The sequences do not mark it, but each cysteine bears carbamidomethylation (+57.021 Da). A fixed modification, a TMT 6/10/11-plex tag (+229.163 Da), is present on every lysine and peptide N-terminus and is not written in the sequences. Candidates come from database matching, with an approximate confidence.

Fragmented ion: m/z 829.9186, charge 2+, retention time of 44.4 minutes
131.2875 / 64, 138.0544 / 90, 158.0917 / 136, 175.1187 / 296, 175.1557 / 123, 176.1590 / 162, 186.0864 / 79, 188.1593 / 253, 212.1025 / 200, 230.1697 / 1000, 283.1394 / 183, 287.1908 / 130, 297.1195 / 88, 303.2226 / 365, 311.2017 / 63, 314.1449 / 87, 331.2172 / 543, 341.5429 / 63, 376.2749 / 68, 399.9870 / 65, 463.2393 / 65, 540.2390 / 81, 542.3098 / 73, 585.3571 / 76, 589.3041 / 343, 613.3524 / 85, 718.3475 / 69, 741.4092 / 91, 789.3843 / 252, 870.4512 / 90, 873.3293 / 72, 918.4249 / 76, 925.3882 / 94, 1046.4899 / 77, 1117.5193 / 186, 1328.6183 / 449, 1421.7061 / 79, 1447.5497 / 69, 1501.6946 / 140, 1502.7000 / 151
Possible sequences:
* TPNAQEAEGQQTR	very strong, 99%
Molecular formula: C64[13C]4H112N21[15N]O26
Precursor error: +0.2 ppm
Matched intensity: 72%
Backbone bonds with an ion: 8 of 12
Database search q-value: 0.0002
Annotated peaks:
| m/z | ion |
|---|---|
| 175.1187 | y1 |
| 589.3041 | y5 |
| 718.3475 | y6 |
| 789.3843 | y7 |
| 918.4249 | y8 |
| 1046.4899 | y9 |
| 1117.5193 | y10 |
| 1328.6183 | y12 |
| 331.2172 | b1 |
| 542.3098 | b3 |
| 613.3524 | b4 |
| 741.4092 | b5 |
| 870.4512 | b6 |
| 158.0917 | y1-NH3 |
| 303.2226 | a1 |
| 585.3571 | a4 |
| 186.0864 | NA internal |
| 212.1025 | PN internal |
| 283.1394 | PNA internal |
| 314.1449 | NAQ internal |
| 540.2390 | PNAQE internal |
| 230.1697 | whole tag |

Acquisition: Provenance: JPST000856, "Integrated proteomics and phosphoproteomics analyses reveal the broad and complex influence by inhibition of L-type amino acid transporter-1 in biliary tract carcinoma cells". Source organism: Homo sapiens. The sample: strain: KKU-213; material: biliary tract cancer cells; extract: whole proteome. Digestion was done with trypsin. Which instrument? Q Exactive.